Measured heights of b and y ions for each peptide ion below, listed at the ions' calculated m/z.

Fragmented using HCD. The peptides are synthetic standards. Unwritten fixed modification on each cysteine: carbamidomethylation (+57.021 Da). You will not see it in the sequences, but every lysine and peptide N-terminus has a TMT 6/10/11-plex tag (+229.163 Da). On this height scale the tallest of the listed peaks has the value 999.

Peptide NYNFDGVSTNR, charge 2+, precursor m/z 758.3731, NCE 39
175.1190 290 y1
289.1619 60 y2
344.2131 360 b1
390.2096 50 y3
477.2416 60 y4
507.2765 140 b2
576.3100 30 y5
621.3194 230 b3
633.3315 999 y6
748.3584 60 y7
768.3878 80 b4
883.4147 360 b5
895.4268 70 y8
940.4362 270 b6
1009.4697 80 y9
1039.5046 90 b7
1126.5366 40 b8
1172.5331 90 y10

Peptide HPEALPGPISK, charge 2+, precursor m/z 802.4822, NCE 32
367.2291 989 b1
376.2757 250 y1
389.2265 20 b5 2+
414.2631 20 y6 2+
463.3078 170 y2
576.3918 90 y3
593.3245 100 b3
664.3616 180 b4
673.4446 100 y4
730.4661 70 y5
777.4457 330 b5
827.5188 999 y6
940.6029 80 y7
1011.6400 70 y8
1140.6826 30 y9
1141.6567 30 b9
1228.6887 70 b10
1237.7354 539 y10

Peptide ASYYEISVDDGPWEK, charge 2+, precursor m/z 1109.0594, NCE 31
301.2073 140 b1
376.2757 370 y1
388.2393 50 b2
505.3183 130 y2
551.3027 140 b3
714.3660 150 b4
788.4504 130 y4
843.4086 370 b5
845.4719 999 y5
956.4927 320 b6
960.4988 270 y6
1043.5247 170 b7
1075.5258 260 y7
1174.5941 100 y8
1257.6200 270 b9
1261.6262 270 y9
1372.6470 549 b10
1374.7102 140 y10
1429.6685 50 b11
1503.7528 50 y11
1841.8431 100 b14

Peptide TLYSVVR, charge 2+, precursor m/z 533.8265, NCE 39
175.1190 999 y1
274.1874 50 y2
331.2179 190 b1
373.2558 30 y3
444.3019 170 b2
460.2878 60 y4
607.3653 260 b3
623.3511 130 y5
694.3973 619 b4
736.4352 160 y6
793.4657 420 b5
892.5341 160 b6

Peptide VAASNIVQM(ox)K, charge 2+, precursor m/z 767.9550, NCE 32
329.2386 999 b1
376.2757 519 y1
400.2757 639 b2
471.3128 559 b3
523.3112 160 y2
558.3448 280 b4
651.3697 240 y3
672.3878 679 b5
750.4381 240 y4
785.4719 799 b6
863.5222 80 y5
884.5403 639 b7
977.5651 80 y6
1012.5989 360 b8
1064.5972 160 y7
1135.6343 120 y8
1206.6714 280 y9

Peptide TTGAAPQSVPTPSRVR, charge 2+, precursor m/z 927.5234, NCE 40
175.1190 310 y1
274.1874 80 y2
331.2179 400 b1
430.2885 30 y3
432.2656 190 b2
489.2870 420 b3
560.3242 999 b4
612.3464 90 y11 2+
614.3733 100 y5
631.3613 919 b5
683.3835 20 y13 2+
762.4181 30 y15 2+
790.9333 50 b14 2+
812.4737 230 y7
840.4675 30 b15 2+
856.4726 180 b7
911.5421 60 y8
943.5046 250 b8
998.5742 50 y9
1042.5730 190 b9
1223.6855 210 y11
1240.6735 40 b11
1294.7227 50 y12
1422.7811 30 y14
1523.8289 40 y15

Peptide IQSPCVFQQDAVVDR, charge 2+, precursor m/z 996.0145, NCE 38
175.1190 809 y1
290.1459 70 y2
343.2543 709 b1
389.2143 70 y3
471.3128 709 b2
488.2827 60 y4
558.3448 440 b3
559.3198 999 y5
674.3468 90 y6
717.3457 40 y12 2+
802.4053 60 y7
815.4283 160 b5
914.4967 240 b6
930.4639 60 y8
1061.5651 140 b7
1077.5323 80 y9
1176.6007 20 y10
1189.6237 60 b8
1432.7092 40 b10
1433.6842 190 y12
1520.7162 70 y13
1648.7748 60 y14
1816.9102 20 b14